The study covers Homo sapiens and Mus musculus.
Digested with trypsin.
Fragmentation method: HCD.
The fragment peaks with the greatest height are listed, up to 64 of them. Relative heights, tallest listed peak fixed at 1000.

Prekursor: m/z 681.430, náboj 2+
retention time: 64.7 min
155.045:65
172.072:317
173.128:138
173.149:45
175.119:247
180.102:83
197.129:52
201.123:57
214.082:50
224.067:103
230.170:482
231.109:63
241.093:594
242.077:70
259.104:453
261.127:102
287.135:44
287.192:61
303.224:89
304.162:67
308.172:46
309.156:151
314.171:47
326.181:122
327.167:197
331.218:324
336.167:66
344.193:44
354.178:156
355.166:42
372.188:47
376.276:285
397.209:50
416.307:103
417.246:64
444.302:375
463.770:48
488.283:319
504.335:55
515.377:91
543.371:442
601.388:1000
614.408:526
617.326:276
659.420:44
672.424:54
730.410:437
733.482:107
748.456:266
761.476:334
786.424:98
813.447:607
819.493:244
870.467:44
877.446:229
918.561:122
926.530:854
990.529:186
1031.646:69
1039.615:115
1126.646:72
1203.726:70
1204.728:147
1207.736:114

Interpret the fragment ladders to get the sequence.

Given a precursor m/z of 681.430 and a charge of 2+, the neutral mass equals 1360.845 Da.

Here is the y series, read from the C-terminus and starting from water plus a proton (19.018):
y1 376.276: +357.258 = K(+229.16)
y2 504.335: +128.059 = Q
y3 601.388: +97.053 = P
y4 748.456: +147.068 = F
y5 819.493: +71.037 = A
y6 918.561: +99.068 = V
y7 1031.646: +113.085 = L/I
MH+ exceeds the last y ion by 330.21, corresponding to T with the terminal +229.16

b series, reading in from the N-terminus, initial value a proton (1.007):
b1 331.218: +330.211 = T with the terminal +229.16
b2 444.302: +113.084 = L/I
b3 543.371: +99.069 = V
b4 614.408: +71.037 = A
b5 761.476: +147.068 = F
Spacing between the final b ion and MH+ minus water: 582.37 = residues left unassigned

It matches [TMT6plex]-TLVAFPQK[TMT6plex], which is 1360.848 Da by calculation. The mass differences alone cannot distinguish L from I.

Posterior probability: 99%
Identified fragments:
intact tag: 230.170
a1: 303.224
b1: 331.218
y1: 376.276
a2: 416.307
b2: 444.302
y2: 504.335
a3: 515.377
b3: 543.371
y3: 601.388
b4: 614.408
prec-H2O^2+: 672.424
a5: 733.482
y4: 748.456
b5: 761.476
y5: 819.493
y6: 918.561
y7: 1031.646